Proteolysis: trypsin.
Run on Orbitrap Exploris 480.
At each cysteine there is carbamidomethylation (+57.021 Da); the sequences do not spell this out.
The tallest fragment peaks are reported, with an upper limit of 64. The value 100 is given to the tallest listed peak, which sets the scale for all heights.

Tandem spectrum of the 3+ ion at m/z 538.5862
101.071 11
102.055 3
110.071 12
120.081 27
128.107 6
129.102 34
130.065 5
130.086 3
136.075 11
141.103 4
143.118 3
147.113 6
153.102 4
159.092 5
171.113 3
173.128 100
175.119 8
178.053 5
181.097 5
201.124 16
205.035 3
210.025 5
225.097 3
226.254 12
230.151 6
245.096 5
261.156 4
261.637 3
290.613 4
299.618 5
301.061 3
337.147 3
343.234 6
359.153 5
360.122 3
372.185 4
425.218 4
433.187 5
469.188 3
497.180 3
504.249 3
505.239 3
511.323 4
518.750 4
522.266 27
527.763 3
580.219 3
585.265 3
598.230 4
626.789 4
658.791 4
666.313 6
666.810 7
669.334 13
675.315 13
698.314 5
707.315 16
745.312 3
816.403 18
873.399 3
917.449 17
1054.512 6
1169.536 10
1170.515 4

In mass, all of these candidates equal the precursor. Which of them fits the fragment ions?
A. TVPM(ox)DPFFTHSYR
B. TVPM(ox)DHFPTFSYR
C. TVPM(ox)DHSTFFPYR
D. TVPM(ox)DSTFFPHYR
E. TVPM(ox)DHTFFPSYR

Answer: E

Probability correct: 0.99
Identified fragments: Imm-H 110.071; Imm-F 120.081; Imm-Y 136.075; a2 173.128; y1 175.119; b2 201.124; PM(ox) internal 245.096; y4²⁺ 261.637; PM(ox)D internal 360.122; y3 425.218; PM(ox)DH internal 497.180; y4-H2O 504.249; y4-NH3 505.239; y8-H2O²⁺ 518.750; y4 522.266; y8²⁺ 527.763; y9²⁺ 585.265; PM(ox)DHT internal 598.230; y10-CH4SO²⁺ 626.789; y10²⁺ 658.791; y5 669.334; y11-CH4SO²⁺ 675.315; y11-H2O²⁺ 698.314; y11²⁺ 707.315; y6 816.403; y7 917.449; y8 1054.512; y9 1169.536